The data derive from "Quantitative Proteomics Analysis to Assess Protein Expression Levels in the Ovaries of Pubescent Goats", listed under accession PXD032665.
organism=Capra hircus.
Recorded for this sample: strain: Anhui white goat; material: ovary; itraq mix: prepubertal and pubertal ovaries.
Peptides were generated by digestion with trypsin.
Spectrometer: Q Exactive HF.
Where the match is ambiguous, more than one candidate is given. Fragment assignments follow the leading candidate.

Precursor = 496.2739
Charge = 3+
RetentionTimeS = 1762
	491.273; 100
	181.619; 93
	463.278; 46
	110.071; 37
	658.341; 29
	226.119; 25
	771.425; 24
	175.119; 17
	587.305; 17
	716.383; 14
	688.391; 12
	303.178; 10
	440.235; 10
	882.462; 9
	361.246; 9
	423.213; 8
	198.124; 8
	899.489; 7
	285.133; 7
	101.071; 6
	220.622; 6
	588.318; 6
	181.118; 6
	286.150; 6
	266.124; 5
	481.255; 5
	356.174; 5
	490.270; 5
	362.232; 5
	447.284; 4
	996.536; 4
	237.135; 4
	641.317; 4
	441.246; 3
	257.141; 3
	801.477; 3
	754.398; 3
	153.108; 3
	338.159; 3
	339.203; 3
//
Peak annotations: 175.119 = y1 +R, 303.178 = y2 +Q, 440.235 = y3 +H, 220.622 = y3++, 587.305 = y4 +F, 658.341 = y5 +A, 771.425 = y6 +L, 899.489 = y7 +Q, 996.536 = y8 +P, 491.273 = b1 +(itraq8)-E(cam), 588.318 = b2 +P, 716.383 = b3 +Q, 286.150 = y2-NH3, 423.213 = y3-NH3, 641.317 = y5-NH3, 754.398 = y6-NH3, 882.462 = y7-NH3, 463.278 = a1, 688.391 = a3, 490.270 = parent-H2O+++, 198.124 = int. PQ-CO, 226.119 = int. PQ, 257.141 = int. FH-CO, 266.124 = int. HQ, 285.133 = int. FH, 339.203 = int. PQL, 356.174 = int. AFH, 101.071 = Q immonium, 110.071 = H immonium
Matches:
1) (itraq8)-E(cam)PQLAFHQR (confidence 90%)
Modifications: an iTRAQ 8-plex tag on the N-terminus and carbamidomethylation on E1; Elemental formula: C59[13C]7H103N20[15N]O18; Error: +0.2 ppm; Bonds covered: 8 of 8; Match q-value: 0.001; Neutral mass: 1485.800 Da; Order not shown by the fragments: none